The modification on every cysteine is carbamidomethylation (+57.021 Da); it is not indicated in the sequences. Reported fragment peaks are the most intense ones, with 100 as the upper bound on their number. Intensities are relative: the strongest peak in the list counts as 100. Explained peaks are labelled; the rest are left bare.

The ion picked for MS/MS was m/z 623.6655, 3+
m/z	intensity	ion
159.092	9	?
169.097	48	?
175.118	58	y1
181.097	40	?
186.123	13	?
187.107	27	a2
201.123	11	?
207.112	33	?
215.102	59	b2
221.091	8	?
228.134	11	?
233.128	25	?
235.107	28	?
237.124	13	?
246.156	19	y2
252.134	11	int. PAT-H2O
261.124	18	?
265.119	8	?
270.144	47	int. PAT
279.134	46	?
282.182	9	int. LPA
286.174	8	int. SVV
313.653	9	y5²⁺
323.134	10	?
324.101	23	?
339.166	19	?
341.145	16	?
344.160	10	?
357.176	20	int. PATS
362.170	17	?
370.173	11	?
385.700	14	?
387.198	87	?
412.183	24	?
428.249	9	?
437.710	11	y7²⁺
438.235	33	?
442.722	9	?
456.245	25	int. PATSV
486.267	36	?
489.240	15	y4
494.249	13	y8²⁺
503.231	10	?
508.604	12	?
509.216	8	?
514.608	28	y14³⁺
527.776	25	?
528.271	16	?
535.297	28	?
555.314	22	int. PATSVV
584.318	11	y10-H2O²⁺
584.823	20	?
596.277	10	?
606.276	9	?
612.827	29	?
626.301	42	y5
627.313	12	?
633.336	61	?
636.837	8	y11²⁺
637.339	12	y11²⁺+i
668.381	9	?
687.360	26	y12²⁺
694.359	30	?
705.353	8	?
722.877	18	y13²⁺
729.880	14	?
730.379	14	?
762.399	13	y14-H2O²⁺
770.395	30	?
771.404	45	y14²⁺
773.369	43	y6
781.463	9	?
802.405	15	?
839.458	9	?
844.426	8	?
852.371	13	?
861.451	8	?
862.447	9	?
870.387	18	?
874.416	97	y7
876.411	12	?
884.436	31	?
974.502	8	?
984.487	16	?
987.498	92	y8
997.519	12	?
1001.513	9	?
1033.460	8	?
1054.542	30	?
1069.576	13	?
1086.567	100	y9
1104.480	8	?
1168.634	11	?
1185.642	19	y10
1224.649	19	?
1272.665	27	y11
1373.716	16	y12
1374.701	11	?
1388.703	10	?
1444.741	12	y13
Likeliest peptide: VDLPATSVVITFHNEAR
Posterior probability: 0.99
Modifications: none
Mass error: -2.4 ppm
Explained intensity: 43%
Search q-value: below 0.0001
From protein: Polypeptide N-acetylgalactosaminyltransferase 2 (GALNT2, Q10471)
Location: 133-149
Protein's organism: Homo sapiens
Order taken from the database: V1-D2, N14-E15
Another precursor seems to contribute: YCGKPYTYAYGLGLNHFVPDR, charge 4, m/z 623.55; its peaks: b2 324.101; y3 387.198; y4 486.267; b4 509.216; y5 633.336; y6 770.395; y7 884.436; y8 997.519; y9 1054.542; b9 1104.480; y11 1224.649

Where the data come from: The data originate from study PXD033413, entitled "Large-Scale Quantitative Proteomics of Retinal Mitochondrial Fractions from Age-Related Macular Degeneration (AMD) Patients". Species: Homo sapiens. Sample details: material: retinal pigment epithelium, organelle-enriched fraction; clinical group: early AMD (Minnesota Grading System stage 2). Digest: trypsin. MS used: Orbitrap Fusion Lumos.